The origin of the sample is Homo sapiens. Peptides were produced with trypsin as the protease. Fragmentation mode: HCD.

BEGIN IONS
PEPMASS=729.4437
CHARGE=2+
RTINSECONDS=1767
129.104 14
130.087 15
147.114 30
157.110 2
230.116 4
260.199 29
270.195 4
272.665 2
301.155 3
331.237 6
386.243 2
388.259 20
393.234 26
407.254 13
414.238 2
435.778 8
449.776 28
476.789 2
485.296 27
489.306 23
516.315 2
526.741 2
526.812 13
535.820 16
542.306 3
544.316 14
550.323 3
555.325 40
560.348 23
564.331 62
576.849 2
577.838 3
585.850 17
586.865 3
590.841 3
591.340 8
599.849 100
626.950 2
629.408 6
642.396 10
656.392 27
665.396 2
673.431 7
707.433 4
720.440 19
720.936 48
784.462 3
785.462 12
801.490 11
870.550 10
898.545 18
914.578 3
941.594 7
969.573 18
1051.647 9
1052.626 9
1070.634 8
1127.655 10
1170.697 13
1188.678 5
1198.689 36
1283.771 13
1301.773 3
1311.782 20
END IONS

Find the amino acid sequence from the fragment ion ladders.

For the precursor at m/z 729.4437 in charge state 2+, the neutral mass is 1456.873 Da.

Reading from the C-terminal end, the y series starts at water plus a proton (19.018):
y1 147.114: +128.096 = K
y2 260.199: +113.085 = L/I
y3 331.237: +71.038 = A
y4 388.259: +57.022 = G
y5 489.306: +101.047 = T
y6 560.348: +71.042 = A
y7 673.431: +113.083 = L/I
y8 801.490: +128.059 = Q
y9 914.578: +113.088 = L/I
y? 1301.773: +387.195 = a gap that this step does not resolve
Subtracting the last y ion from MH+: 156.11 = R

b series from the N-terminal end, starting value H+ (1.007):
b2 270.195: +269.188 = a gap that may be L/I + R (this step gives no order)
b3 407.254: +137.059 = H
b4 544.316: +137.062 = H
b6 785.462: +241.146 = a gap that may be L/I + Q (this step gives no order)
b7 898.545: +113.083 = L/I
b9 1070.634: +172.089 = a gap that may be A + T (this step gives no order)
b10 1127.655: +57.021 = G
b11 1198.689: +71.034 = A
b12 1311.782: +113.093 = L/I
Remaining mass between the last b ion and MH+ - H2O: 128.09 = K

Joining the ladders at b 270.195 and y 1301.773: 113.08 = L/I

The matched sequence, RLHHIQIATGAIK, has a theoretical mass of 1456.863 Da. Telling L from I takes more than these masses.

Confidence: 0.99
Fragment annotation: 147.11 is y1, 260.20 is y2, 331.24 is y3, 388.26 is y4, 489.31 is y5, 560.35 is y6, 673.43 is y7, 801.49 is y8, 914.58 is y9, 1301.77 is y12, 270.20 is b2, 407.25 is b3, 544.32 is b4, 785.46 is b6, 393.23 is b6++, 898.55 is b7, 449.78 is b7++, 485.30 is b8++, 1070.63 is b9, 535.82 is b9++, 1127.66 is b10, 564.33 is b10++, 1198.69 is b11, 599.85 is b11++, 1311.78 is b12, 656.39 is b12++, 129.10 is y1-H2O, 130.09 is y1-NH3, 784.46 is y8-NH3, 585.85 is y11-H2O++, 1283.77 is y12-H2O, 1052.63 is b9-H2O, 526.81 is b9-H2O++, 555.33 is b10-H2O++, 590.84 is b11-H2O++, 591.34 is b11-NH3++, 870.55 is a7, 1170.70 is a11, 720.44 is prec-H2O++, 720.94 is prec-NH3++, 230.12 is internal ATG, 301.16 is internal ATGA, 414.24 is internal QIAT